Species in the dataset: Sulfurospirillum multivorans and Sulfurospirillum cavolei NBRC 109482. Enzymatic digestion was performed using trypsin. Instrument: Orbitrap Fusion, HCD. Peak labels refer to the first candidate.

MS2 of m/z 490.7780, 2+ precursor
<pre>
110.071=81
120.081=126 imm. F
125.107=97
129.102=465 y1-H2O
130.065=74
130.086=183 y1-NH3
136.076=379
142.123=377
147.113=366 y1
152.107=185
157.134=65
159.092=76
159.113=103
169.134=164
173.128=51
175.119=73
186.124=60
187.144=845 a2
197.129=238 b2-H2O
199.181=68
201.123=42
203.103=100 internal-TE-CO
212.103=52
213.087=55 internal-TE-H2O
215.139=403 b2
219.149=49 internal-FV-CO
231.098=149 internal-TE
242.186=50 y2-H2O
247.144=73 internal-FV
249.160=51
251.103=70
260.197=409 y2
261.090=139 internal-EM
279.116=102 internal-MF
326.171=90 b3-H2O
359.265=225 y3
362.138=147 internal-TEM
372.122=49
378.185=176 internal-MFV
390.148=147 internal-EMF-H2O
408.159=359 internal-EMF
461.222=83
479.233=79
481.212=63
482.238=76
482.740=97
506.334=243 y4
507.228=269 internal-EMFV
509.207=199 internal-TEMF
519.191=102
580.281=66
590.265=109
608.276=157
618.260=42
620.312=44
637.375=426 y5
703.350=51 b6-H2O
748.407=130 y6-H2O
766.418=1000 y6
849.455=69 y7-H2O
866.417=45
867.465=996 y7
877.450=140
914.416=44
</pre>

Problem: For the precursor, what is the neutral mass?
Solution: 979.541 Da. Working: subtract the proton mass 1.00728 from the m/z, then multiply by 2.

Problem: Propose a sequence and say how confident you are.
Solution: LTEMFVIK
Probability correct: 99%

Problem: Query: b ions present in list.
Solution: b2.

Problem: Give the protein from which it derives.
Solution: Periplasmic protein (SMUL_0619, A0AA86AK18, Sulfurospirillum multivorans), residues 111 to 118.